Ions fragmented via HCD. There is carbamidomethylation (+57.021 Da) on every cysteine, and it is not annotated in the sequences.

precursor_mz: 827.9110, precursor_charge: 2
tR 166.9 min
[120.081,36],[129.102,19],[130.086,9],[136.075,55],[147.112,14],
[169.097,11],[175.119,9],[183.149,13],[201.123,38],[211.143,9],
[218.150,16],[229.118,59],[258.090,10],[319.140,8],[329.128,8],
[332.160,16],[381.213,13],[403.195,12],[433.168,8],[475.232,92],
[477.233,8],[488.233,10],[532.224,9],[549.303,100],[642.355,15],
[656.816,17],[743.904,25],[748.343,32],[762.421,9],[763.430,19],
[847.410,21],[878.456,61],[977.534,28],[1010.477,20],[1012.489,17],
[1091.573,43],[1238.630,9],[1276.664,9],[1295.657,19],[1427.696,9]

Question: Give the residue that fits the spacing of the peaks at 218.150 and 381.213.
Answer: A difference of 163.063 is observed; it matches tyrosine (Y), residue mass 163.063.

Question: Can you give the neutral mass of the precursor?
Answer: The calculation (m/z − 1.00728) × 2 returns 1653.807 Da.

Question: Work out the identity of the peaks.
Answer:
147.11: y1 +K
218.15: y2 +A
381.21: y3 +Y
549.30: y5 +PA
763.43: y7 +TL
878.46: y8 +D
977.53: y9 +V
1091.57: y10 +N
1238.63: y11 +F
1295.66: y12 +G
229.12: b2 +VE
129.10: y1-H2O
130.09: y1-NH3
201.12: a2
332.16: a3
169.10: internal PA
183.15: internal LP-CO
211.14: internal LP
319.14: internal GFN
403.20: internal PAYA
120.08: imm(F)
136.08: imm(Y)

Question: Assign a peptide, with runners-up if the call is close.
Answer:
* VEMGFNVDTLPAYAK (0.99)

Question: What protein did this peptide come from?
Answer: Transcription initiation factor TFIID subunit 8 (TAF8, Q7Z7C8), residues 98 to 112.

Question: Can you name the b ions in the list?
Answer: b2.

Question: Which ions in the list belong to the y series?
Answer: y1, y2, y3, y5, y7, y8, y9, y10, y11 and y12.

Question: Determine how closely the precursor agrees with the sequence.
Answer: Error +0.1 ppm vs. calculated m/z 827.9109.